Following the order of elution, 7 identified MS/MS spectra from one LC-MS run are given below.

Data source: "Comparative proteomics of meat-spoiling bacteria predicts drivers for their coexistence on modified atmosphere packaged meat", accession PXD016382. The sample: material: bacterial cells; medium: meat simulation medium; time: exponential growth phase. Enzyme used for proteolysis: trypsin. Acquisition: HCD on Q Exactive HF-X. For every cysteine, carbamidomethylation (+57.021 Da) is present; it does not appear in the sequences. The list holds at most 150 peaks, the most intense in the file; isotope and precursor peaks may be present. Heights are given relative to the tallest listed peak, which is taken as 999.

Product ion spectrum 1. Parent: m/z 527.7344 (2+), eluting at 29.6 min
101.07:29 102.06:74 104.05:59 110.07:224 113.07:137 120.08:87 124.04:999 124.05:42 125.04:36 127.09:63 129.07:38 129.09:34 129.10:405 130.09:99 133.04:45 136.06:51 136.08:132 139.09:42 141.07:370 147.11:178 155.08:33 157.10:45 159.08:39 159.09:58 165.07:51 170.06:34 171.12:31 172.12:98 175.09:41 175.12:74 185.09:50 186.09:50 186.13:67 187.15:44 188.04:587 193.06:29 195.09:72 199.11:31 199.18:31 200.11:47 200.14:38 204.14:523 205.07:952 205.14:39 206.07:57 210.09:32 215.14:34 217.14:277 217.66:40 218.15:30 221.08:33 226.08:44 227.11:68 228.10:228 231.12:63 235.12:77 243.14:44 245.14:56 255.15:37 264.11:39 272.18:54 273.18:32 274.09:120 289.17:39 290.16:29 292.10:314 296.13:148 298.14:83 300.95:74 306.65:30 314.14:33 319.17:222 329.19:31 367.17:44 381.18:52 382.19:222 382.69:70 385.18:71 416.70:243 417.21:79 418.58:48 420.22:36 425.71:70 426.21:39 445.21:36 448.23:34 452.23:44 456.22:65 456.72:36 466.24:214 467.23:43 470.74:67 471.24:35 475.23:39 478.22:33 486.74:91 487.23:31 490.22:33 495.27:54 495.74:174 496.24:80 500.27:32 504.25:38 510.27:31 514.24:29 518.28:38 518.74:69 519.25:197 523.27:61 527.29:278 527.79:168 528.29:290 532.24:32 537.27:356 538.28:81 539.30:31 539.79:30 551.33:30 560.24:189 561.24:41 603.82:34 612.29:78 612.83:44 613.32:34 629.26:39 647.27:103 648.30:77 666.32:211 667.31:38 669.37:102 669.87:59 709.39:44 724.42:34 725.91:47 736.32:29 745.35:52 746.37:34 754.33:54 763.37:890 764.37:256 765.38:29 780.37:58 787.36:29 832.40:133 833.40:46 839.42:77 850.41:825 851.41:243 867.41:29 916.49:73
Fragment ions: 102.06 is immonium E | 104.05 is immonium M | 120.08 is immonium F | 129.10 is y1-H2O | 130.09 is y1-NH3 | 141.07 is b2-CH4SO | 147.11 is y1 | 157.10 is internal SP-CO | 185.09 is internal SP | 186.13 is y2-H2O | 199.11 is internal PE-CO | 204.14 is y2 | 205.07 is b2 | 205.14 is y2 isotope | 206.07 is b2 isotope | 227.11 is internal PE | 228.10 is b3-CH4SO | 264.11 is a3 | 274.09 is b3-H2O | 292.10 is b3 | 296.13 is internal SPE-H2O | 298.14 is internal PEA | 314.14 is internal SPE | 319.17 is y3 | 382.19 is y7²⁺ | 382.69 is y7²⁺ isotope | 385.18 is internal SPEA | 416.70 is y8-H2O²⁺ | 417.21 is y8-H2O²⁺ isotope | 425.71 is y8²⁺ | 426.21 is y8²⁺ isotope | 445.21 is internal PEAF | 466.24 is y4 | 490.22 is y9-H2O²⁺ | 495.74 is precursor-CH4SO²⁺ | 496.24 is precursor-CH4SO²⁺ isotope | 537.27 is y5 | 538.28 is y5 isotope | 560.24 is internal PEAFD | 561.24 is internal PEAFD isotope | 648.30 is y6-H2O | 666.32 is y6 | 763.37 is y7 | 764.37 is y7 isotope | 765.38 is y7 2nd isotope | 832.40 is y8-H2O | 833.40 is y8-H2O isotope | 850.41 is y8 | 851.41 is y8 isotope
Proposed peptide: GM[Oxidation]SPEAFDGK [confident, 99%]

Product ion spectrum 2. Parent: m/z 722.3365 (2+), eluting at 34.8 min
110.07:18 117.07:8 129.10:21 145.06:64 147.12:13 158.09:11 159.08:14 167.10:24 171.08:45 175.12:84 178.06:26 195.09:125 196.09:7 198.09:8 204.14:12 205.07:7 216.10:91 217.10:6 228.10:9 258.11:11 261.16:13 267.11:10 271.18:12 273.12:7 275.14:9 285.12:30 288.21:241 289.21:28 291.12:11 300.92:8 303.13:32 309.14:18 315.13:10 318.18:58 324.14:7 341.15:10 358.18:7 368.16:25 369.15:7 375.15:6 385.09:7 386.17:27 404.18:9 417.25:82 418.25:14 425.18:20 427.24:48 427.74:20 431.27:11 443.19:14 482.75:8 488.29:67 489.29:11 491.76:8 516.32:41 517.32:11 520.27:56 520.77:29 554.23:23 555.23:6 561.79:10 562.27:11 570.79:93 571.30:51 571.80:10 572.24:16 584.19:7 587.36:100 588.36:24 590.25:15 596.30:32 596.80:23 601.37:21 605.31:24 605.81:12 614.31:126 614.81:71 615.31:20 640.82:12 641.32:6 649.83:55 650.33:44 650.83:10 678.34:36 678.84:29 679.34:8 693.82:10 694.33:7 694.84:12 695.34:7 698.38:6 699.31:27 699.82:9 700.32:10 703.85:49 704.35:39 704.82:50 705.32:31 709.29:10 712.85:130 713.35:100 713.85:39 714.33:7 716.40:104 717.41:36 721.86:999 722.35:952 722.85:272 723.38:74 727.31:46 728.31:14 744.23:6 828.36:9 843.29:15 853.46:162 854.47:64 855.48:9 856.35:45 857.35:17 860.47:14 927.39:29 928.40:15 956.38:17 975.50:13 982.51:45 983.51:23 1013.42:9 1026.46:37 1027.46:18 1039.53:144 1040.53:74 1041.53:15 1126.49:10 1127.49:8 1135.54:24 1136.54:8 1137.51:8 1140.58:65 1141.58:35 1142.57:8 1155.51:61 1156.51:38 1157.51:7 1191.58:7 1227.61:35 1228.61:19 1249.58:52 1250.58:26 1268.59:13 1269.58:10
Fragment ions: 110.07 is immonium H | 129.10 is y1-H2O | 147.12 is y1 | 167.10 is a2 | 195.09 is b2 | 196.09 is b2 isotope | 204.14 is y2 | 261.16 is y3 | 291.12 is b3-H2O | 309.14 is b3 | 318.18 is y4 | 431.27 is y5 | 488.29 is y6 | 489.29 is y6 isotope | 584.19 is b5 | 601.37 is y7 | 693.82 is y13²⁺ | 694.33 is y13²⁺ isotope | 744.23 is b6 | 843.29 is b7 | 860.47 is y9 | 956.38 is b8 | 975.50 is y10 | 1126.49 is b10 | 1127.49 is b10 isotope | 1135.54 is y11 | 1136.54 is y11 isotope | 1249.58 is y12 | 1250.58 is y12 isotope
Proposed peptide: GHNCDCVIGLGGGK [confident, 99%]

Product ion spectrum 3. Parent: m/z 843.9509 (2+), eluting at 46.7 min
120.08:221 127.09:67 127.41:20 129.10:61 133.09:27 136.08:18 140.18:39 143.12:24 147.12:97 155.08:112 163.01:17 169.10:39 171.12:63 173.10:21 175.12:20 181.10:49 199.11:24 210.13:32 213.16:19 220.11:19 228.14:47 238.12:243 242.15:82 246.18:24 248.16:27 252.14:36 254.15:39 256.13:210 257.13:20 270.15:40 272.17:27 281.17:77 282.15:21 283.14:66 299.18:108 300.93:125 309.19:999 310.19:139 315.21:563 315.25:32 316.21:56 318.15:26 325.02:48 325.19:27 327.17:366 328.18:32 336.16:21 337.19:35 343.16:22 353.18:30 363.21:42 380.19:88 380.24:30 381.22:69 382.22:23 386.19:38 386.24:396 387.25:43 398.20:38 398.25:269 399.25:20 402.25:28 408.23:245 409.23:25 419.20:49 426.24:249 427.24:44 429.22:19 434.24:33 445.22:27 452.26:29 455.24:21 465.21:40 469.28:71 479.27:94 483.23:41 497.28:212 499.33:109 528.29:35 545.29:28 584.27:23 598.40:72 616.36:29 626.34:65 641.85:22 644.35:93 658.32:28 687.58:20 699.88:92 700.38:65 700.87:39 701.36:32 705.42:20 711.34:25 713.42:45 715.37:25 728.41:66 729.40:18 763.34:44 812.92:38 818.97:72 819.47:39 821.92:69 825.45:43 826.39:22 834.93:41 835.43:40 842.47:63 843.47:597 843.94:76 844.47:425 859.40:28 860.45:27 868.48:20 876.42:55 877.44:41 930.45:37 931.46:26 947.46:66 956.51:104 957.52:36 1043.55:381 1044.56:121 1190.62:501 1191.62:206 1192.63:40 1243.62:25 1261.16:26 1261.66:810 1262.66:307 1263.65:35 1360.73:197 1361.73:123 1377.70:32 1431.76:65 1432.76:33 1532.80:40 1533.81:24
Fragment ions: 120.08 is immonium F | 127.09 is a2 | 129.10 is y1-H2O | 143.12 is internal AV-CO | 147.12 is y1 | 155.08 is b2 | 169.10 is internal AP | 171.12 is internal AV | 173.10 is internal TA | 181.10 is internal PT-H2O | 199.11 is internal PT | 213.16 is internal VI | 228.14 is a3 | 238.12 is b3-H2O | 242.15 is internal AVA | 252.14 is internal PTA-H2O | 254.15 is internal TAV-H2O | 256.13 is b3 | 257.13 is b3 isotope | 270.15 is internal PTA | 272.17 is internal TAV | 299.18 is a4 | 315.21 is y3 | 316.21 is y3 isotope | 327.17 is b4 | 328.18 is b4 isotope | 386.24 is y4 | 387.25 is y4 isotope | 408.23 is b5-H2O | 409.23 is b5-H2O isotope | 426.24 is b5 | 427.24 is b5 isotope | 469.28 is a6 | 479.27 is b6-H2O | 497.28 is b6 | 499.33 is y5 | 598.40 is y6 | 616.36 is a7 | 626.34 is b7-H2O | 644.35 is b7 | 713.42 is y7 | 825.45 is y8-NH3 | 834.93 is precursor-H2O²⁺ | 835.43 is precursor-H2O²⁺ isotope | 956.51 is y9 | 957.52 is y9 isotope | 1043.55 is y10 | 1044.56 is y10 isotope | 1190.62 is y11 | 1191.62 is y11 isotope | 1192.63 is y11 2nd isotope | 1261.66 is y12 | 1262.66 is y12 isotope | 1263.65 is y12 2nd isotope | 1360.73 is y13 | 1361.73 is y13 isotope | 1431.76 is y14 | 1432.76 is y14 isotope | 1532.80 is y15 | 1533.81 is y15 isotope
Proposed peptide: GPTAVAFSNEDVIAPAK [confident, 99%]

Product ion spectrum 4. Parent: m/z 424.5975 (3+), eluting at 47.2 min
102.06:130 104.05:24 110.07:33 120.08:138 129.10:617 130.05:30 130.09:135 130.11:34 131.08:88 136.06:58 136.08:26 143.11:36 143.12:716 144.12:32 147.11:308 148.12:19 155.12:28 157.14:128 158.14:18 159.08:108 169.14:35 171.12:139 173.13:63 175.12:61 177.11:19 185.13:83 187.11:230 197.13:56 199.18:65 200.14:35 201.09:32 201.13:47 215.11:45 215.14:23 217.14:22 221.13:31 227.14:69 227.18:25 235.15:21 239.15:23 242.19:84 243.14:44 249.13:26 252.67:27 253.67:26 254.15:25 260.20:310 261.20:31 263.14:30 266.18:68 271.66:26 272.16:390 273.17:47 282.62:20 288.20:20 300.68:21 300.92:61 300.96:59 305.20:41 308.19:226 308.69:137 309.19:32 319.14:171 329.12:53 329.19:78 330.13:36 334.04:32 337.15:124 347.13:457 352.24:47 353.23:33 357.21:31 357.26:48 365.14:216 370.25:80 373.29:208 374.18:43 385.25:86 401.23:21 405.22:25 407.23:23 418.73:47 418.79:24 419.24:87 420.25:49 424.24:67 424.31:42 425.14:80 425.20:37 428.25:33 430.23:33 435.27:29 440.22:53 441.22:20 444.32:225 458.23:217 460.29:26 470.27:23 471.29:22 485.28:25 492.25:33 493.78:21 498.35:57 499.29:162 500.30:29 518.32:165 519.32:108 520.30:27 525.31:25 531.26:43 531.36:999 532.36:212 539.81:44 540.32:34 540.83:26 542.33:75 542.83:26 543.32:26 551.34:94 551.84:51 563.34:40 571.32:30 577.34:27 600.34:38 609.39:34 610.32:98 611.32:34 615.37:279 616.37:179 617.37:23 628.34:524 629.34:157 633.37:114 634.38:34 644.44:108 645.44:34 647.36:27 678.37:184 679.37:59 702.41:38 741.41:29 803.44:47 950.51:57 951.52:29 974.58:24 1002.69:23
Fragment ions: 102.06 is immonium E | 129.10 is y1-H2O | 130.09 is y1-NH3 | 130.11 is y1-H2O isotope | 143.12 is a2 | 144.12 is a2 isotope | 147.11 is y1 | 148.12 is y1 isotope | 171.12 is b2 | 242.19 is y2-H2O | 254.15 is internal ISA-H2O | 260.20 is y2 | 261.20 is y2 isotope | 266.18 is y5²⁺ | 272.16 is internal ISA | 273.17 is internal ISA isotope | 329.19 is internal KAE | 330.13 is internal AEE | 352.24 is b4-H2O | 370.25 is b4 | 373.29 is y3 | 385.25 is internal ISAL | 444.32 is y4 | 458.23 is internal KAEE | 499.29 is b5 | 531.36 is y5 | 532.36 is y5 isotope | 542.33 is y10-H2O²⁺ | 542.83 is y10-H2O²⁺ isotope | 551.34 is y10²⁺ | 551.84 is y10²⁺ isotope | 563.34 is b11²⁺ | 600.34 is a6 | 610.32 is b6-H2O | 611.32 is b6-NH3 | 628.34 is b6 | 629.34 is b6 isotope | 644.44 is y6 | 645.44 is y6 isotope
Proposed peptide: GIKAEEISALIK [confident, 99%]

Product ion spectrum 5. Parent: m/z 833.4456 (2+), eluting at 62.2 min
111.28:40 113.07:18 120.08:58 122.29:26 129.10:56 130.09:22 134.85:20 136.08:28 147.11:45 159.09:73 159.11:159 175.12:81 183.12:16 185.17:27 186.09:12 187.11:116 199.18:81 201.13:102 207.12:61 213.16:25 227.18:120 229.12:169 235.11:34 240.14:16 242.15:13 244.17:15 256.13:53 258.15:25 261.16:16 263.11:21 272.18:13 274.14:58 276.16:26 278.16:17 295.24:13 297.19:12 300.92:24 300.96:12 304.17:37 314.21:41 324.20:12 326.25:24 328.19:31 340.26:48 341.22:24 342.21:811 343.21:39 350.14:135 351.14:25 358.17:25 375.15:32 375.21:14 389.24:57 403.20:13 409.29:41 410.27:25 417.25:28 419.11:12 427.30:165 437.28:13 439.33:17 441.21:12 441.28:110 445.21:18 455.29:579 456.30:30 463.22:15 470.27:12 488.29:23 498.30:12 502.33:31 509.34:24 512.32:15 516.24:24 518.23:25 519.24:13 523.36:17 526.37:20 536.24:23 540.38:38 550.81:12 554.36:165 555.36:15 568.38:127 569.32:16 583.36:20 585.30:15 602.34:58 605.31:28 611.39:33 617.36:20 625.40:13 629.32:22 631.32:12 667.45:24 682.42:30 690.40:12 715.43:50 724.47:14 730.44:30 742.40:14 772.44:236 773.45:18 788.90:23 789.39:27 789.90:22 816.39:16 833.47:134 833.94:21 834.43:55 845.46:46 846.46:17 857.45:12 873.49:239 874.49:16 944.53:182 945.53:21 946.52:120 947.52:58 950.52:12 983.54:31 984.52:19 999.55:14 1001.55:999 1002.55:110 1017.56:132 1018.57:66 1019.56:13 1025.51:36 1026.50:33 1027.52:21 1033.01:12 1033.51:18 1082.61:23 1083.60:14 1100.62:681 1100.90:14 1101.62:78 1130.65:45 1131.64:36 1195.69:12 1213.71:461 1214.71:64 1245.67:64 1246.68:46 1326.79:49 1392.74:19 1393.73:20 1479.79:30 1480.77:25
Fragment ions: 120.08 is immonium F | 129.10 is y1-H2O | 130.09 is y1-NH3 | 147.11 is y1 | 159.11 is a2 | 187.11 is b2 | 256.13 is b3-H2O | 258.15 is y2-H2O | 274.14 is b3 | 276.16 is y2 | 389.24 is y3 | 403.20 is b4-H2O | 502.33 is y4 | 518.23 is b5-H2O | 519.24 is b5-H2O isotope | 536.24 is b5 | 617.36 is y5 | 730.44 is y6 | 845.46 is y7 | 846.46 is y7 isotope | 946.52 is y8 | 947.52 is y8 isotope | 999.55 is y9-H2O | 1017.56 is y9 | 1018.57 is y9 isotope | 1019.56 is y9 2nd isotope | 1130.65 is y10 | 1131.64 is y10 isotope | 1245.67 is y11 | 1246.68 is y11 isotope | 1392.74 is y12 | 1479.79 is y13
Proposed peptide: SVSFDLATDLDIIEK [fairly confident, 90%]

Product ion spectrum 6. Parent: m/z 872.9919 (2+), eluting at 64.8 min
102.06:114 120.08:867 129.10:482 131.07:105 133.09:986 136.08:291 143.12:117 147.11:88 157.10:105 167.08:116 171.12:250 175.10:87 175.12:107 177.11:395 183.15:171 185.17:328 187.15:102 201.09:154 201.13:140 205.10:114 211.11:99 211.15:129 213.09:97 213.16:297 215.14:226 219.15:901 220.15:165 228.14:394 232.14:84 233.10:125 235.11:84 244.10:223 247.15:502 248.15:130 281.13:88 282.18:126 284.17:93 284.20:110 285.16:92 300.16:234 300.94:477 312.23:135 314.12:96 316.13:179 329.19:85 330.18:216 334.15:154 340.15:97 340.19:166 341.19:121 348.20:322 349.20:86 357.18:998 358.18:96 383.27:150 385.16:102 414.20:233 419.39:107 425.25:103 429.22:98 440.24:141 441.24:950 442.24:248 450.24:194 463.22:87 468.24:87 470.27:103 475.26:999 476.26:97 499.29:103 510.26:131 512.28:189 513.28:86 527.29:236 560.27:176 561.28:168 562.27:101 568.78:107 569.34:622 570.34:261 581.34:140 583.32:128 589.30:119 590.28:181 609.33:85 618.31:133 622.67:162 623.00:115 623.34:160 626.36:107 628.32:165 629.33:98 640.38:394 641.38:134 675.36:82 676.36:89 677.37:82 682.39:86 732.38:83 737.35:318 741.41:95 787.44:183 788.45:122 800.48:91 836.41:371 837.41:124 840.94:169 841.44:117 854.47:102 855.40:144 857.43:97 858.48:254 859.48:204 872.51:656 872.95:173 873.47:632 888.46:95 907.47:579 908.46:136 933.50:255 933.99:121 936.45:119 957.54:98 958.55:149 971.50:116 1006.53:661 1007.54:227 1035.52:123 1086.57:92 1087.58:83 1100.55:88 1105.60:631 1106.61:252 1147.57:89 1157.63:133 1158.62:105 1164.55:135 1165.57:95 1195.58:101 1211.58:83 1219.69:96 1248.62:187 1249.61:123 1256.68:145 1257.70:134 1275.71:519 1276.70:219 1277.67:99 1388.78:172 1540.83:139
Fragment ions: 102.06 is immonium E | 120.08 is immonium F | 129.10 is y1-H2O | 147.11 is y1 | 211.11 is b2-NH3 | 228.14 is b2 | 284.20 is internal IGI | 300.16 is internal EIG | 312.23 is internal IVV | 329.19 is a3 | 340.15 is b3-NH3 | 357.18 is b3 | 358.18 is b3 isotope | 383.27 is internal IGIV | 414.20 is internal NEIG | 470.27 is b4 | 475.26 is y5 | 476.26 is y5 isotope | 499.29 is a5 | 510.26 is b5-NH3 | 527.29 is b5 | 590.28 is y6 | 623.34 is b6-NH3 | 640.38 is b6 | 641.38 is b6 isotope | 737.35 is y7 | 836.41 is y8 | 837.41 is y8 isotope | 907.47 is y9 | 908.46 is y9 isotope | 1006.53 is y10 | 1105.60 is y11 | 1106.61 is y11 isotope | 1257.70 is y13-H2O | 1275.71 is y13 | 1276.70 is y13 isotope | 1388.78 is y14
Proposed peptide: INEIGIVVAVFDPSGSK [confident, 99%]

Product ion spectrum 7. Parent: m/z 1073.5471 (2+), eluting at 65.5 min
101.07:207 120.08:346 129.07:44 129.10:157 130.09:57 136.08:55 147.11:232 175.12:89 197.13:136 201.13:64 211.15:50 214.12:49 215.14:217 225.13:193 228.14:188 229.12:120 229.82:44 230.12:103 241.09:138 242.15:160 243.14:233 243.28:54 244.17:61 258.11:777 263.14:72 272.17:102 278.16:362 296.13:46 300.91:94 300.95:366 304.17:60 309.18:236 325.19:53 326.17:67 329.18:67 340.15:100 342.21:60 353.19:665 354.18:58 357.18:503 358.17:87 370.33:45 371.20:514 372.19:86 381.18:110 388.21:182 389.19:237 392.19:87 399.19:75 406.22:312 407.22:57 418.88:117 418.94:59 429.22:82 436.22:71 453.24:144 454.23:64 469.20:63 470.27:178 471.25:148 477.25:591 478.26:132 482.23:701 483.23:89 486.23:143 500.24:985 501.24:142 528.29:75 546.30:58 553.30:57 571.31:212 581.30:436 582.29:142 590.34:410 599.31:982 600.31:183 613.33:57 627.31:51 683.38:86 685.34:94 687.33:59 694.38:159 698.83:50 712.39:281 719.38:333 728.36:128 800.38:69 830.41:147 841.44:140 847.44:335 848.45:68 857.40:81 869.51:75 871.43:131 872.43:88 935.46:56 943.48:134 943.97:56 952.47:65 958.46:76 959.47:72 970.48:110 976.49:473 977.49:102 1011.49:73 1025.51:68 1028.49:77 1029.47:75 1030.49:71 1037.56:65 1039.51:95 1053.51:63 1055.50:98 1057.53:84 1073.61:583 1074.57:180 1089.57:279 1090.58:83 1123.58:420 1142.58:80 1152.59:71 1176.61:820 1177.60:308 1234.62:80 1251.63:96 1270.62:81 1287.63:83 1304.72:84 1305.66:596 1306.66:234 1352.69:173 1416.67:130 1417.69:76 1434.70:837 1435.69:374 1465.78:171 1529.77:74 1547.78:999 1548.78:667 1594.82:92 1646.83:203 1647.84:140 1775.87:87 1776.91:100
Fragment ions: 101.07 is immonium Q | 129.10 is y1-H2O | 130.09 is y1-NH3 | 147.11 is y1 | 201.13 is internal SL | 215.14 is a2 | 225.13 is b2-H2O | 229.12 is internal EV | 230.12 is internal QE-CO | 242.15 is internal IQ | 243.14 is b2 | 258.11 is internal QE | 278.16 is y2 | 342.21 is internal EVI | 353.19 is b3-H2O | 357.18 is internal QEV | 371.20 is b3 | 388.21 is y3-H2O | 389.19 is y3-NH3 | 406.22 is y3 | 470.27 is internal IQEV | 471.25 is internal EVIE | 477.25 is y4 | 478.26 is y4 isotope | 482.23 is b4-H2O | 500.24 is b4 | 501.24 is b4 isotope | 571.31 is a5 | 581.30 is b5-H2O | 582.29 is b5-NH3 | 590.34 is y5 | 599.31 is b5 | 694.38 is b6-H2O | 712.39 is b6 | 719.38 is y6 | 830.41 is y7-NH3 | 841.44 is b7 | 847.44 is y7 | 943.48 is y16-H2O²⁺ | 943.97 is y16-H2O²⁺ isotope | 952.47 is y16²⁺ | 958.46 is y8-H2O | 959.47 is y8-H2O isotope | 970.48 is b8 | 976.49 is y8 | 977.49 is y8 isotope | 1039.51 is b9-H2O | 1057.53 is b9 | 1089.57 is y9 | 1090.58 is y9 isotope | 1152.59 is b10-H2O | 1176.61 is y10 | 1287.63 is y11-H2O | 1305.66 is y11 | 1306.66 is y11 isotope | 1416.67 is y12-H2O | 1434.70 is y12 | 1529.77 is y13-H2O | 1547.78 is y13 | 1548.78 is y13 isotope | 1646.83 is y14 | 1647.84 is y14 isotope | 1775.87 is y15
Proposed peptide: EIQEVIEESLEQELAQMK [confident, 99%]